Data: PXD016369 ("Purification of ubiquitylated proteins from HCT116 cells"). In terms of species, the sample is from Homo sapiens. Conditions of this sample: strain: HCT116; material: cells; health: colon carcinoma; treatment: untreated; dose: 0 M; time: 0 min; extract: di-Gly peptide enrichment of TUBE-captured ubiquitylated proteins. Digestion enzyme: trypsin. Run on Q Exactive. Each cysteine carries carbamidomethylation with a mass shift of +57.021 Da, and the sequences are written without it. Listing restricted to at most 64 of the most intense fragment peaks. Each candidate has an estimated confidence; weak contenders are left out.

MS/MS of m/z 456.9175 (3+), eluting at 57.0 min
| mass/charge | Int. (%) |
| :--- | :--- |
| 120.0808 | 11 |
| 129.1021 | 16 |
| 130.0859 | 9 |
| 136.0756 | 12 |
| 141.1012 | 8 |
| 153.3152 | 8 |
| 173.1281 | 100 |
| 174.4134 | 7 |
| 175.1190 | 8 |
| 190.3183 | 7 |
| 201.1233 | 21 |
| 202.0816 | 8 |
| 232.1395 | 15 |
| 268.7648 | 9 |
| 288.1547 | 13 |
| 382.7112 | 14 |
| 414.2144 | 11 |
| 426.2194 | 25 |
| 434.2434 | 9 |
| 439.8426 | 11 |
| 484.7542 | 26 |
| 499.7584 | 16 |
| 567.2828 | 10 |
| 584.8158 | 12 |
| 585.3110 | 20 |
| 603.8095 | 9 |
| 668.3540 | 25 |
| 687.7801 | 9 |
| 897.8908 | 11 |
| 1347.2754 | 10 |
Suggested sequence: SLSLSNVK[GG]GHGR
Confidence: 0.99
Not ruled out: none in contention
Mods: a diglycine remnant of ubiquitin on K8 | Formula: C56H97N21O19 | Theoretical neutral mass: 1367.7270 Da | Bond coverage: 7 of 11 | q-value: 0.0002 | Source protein: Trinucleotide repeat-containing gene 18 protein (TNRC18, O15417) | Observed mass: 1367.731 Da
Assigned peaks: 173.1281 = a2 | 484.7542 = y8++ | 426.2194 = y4 | 668.3540 = y5 | 201.1233 = b2 | 232.1395 = y2 | 288.1547 = b3 | 584.8158 = y10++ | 175.1190 = y1 | 202.0816 = internal-SN